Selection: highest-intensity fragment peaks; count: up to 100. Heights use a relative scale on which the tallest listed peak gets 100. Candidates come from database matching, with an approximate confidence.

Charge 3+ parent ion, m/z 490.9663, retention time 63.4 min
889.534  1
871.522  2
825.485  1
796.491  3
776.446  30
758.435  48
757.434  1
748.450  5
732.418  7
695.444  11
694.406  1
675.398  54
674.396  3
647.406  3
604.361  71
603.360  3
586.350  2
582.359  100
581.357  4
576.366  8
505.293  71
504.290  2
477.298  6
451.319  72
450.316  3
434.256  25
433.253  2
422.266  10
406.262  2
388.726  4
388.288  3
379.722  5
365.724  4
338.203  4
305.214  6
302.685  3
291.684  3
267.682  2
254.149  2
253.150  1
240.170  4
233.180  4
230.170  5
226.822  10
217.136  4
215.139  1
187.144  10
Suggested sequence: (tmtpro)-EAVATIMK(tmtpro), 99%
Modified residues: a TMTpro tag on the N-terminus and a TMTpro tag on K8
Chemical formula: C53[13C]14H117N11[15N]4O18S
Explained intensity: 85%
Cleavages seen: 7 of 7
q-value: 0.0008
Observed mass: 1469.877 Da
Stretches of unproven order: none
Peak assignments: 187.144 internal TI-CO, 215.139 internal TI, 291.684 y2++, 305.214 intact tag, 406.262 a1, 434.256 b1, 451.319 y1, 477.298 a2, 505.293 b2, 576.366 a3, 582.359 y2, 586.350 b3-H2O, 604.361 b3, 647.406 a4, 675.398 b4, 695.444 y3, 748.450 a5, 758.435 b5-H2O, 776.446 b5, 796.491 y4, 871.522 b6-H2O, 889.534 b6

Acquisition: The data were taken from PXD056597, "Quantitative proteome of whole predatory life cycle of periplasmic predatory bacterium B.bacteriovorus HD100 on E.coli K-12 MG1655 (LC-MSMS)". The sample was prepared from Bdellovibrio bacteriovorus HD100. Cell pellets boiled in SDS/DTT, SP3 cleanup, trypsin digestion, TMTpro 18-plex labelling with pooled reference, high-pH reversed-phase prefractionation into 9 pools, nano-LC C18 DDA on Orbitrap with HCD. Recorded for this sample: strain: HD100 and K-12 MG1655; material: cell pellet; genotype: wild type; medium: Ca/HEPES buffer. The digest was prepared with trypsin. The instrument in this experiment was Orbitrap Fusion Lumos.